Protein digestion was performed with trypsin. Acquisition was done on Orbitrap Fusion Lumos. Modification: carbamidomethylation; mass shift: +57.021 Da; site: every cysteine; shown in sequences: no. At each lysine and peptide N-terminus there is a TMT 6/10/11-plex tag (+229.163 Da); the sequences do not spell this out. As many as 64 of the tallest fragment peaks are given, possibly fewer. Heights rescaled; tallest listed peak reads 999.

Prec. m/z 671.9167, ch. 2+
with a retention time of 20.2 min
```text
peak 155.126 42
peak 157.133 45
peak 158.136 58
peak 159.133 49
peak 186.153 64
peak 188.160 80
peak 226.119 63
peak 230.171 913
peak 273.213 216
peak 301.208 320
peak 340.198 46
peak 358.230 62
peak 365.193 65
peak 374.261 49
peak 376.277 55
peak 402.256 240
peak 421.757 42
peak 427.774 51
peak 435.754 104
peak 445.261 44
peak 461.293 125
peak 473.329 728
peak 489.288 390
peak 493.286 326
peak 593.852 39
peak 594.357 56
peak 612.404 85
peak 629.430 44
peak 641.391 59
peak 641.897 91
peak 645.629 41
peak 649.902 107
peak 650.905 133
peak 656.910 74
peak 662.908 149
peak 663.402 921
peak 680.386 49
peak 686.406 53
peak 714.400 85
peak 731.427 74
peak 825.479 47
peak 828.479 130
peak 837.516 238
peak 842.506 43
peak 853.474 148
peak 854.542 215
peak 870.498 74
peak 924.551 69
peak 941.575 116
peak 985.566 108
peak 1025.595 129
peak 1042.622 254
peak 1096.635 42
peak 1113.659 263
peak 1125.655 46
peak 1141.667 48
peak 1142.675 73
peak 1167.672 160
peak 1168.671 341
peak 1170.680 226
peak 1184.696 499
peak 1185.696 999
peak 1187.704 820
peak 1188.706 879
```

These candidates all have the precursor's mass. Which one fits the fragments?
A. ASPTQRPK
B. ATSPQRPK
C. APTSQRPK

Select B (ATSPQRPK). Looking at matched b and y ions, we get 8 for A, 13 for B and 8 for C.

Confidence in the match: secure
Fragment ions:
230.171  intact tag
273.213  a1
301.208  b1
374.261  a2
376.277  y1
402.256  b2
427.774  y5++
435.754  b6++
461.293  a3
473.329  y2
489.288  b3
612.404  y3-NH3
629.430  y3
662.908  precursor-H2O++
663.402  precursor-NH3++
686.406  a5
714.400  b5
837.516  y5-NH3
842.506  a6
853.474  b6-NH3
854.542  y5
870.498  b6
924.551  y6-NH3
941.575  y6
1025.595  y7-NH3
1042.622  y7